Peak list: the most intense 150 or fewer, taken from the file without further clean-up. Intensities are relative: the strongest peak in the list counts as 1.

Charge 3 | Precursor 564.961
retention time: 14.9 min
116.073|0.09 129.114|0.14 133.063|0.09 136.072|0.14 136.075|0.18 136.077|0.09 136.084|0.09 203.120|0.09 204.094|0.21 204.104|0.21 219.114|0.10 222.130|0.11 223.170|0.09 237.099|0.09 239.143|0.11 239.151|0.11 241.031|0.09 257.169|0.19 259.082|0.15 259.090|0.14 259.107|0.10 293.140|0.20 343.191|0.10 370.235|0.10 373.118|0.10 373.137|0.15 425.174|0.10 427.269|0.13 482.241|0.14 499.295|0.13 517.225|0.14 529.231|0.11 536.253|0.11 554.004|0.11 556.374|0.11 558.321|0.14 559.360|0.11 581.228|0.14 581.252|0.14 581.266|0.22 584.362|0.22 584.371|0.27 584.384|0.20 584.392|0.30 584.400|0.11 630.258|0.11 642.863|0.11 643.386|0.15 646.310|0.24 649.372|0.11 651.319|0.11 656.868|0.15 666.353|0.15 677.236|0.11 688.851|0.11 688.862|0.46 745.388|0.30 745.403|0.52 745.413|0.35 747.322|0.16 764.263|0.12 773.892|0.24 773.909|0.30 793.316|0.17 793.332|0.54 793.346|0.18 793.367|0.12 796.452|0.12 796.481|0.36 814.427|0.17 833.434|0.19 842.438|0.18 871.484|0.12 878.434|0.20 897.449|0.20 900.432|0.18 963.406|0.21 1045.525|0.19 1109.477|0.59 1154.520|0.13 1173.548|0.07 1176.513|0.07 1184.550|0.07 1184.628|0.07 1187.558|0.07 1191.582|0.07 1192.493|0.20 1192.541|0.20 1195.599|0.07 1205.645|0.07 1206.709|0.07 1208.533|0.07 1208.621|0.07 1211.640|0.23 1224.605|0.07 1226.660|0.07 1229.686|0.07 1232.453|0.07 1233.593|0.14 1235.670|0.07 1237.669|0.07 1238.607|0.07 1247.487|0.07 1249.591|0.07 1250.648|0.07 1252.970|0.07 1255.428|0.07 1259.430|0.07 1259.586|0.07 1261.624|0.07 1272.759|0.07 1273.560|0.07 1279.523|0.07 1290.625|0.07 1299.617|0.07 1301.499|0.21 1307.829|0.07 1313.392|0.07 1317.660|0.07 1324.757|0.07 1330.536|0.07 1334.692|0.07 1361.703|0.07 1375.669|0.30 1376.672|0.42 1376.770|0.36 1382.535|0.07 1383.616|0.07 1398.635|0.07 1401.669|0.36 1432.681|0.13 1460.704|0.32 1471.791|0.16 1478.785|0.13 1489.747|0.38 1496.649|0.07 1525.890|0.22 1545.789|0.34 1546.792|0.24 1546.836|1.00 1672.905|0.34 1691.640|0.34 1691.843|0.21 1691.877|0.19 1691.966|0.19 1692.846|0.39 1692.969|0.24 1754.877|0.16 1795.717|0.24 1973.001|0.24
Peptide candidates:
1. KQTIIPDYRNM(ox)IGQ [probable, 90%]
Molecular formula: C73H121N21O23S | Theoretical neutral mass: 1691.8665 Da | Precursor neutral mass: 1691.861 Da | Order taken from the database: K1-Q2, T3-I5, P6-D7, Y8-R9
Matched peaks: R immonium (129.114) | Y immonium (136.075) | y_2 (204.094) | b_2-H2O (239.151) | b_2 (257.169) | QTI internal (343.191) | a_5 (556.374) | b_9++ (558.321) | YRNM(ox) internal (581.252) | b_5 (584.371) | b_11++ (688.851) | b_12++ (745.388) | y_13-H2O++ (773.892) | b_13++ (773.909) | PDYRNM(ox) internal (793.332) | b_7 (796.452) | y_7 (897.449) | y_9 (1109.477) | b_10-H2O (1211.640) | b_10 (1229.686) | y_11-H2O (1317.660) | b_11 (1376.672) | b_12-H2O (1471.791) | b_12 (1489.747) | b_13 (1546.836) | precursor (1692.846)

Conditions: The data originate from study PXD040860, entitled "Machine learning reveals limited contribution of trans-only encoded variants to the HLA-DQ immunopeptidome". The sample originates from Homo sapiens. Sample details: run type: fraction series; strain: IHW09023; material: HLA-homozygous B lymphoblastoid cells; medium: RPMI with 15% fetal bovine serum and sodium pyruvate; extract: HLA-DQ-bound peptides (SPVL3 antibody affinity eluate); fraction: RP-HPLC fraction 19. Digestion enzyme: none used. Data acquired on TripleTOF 5600.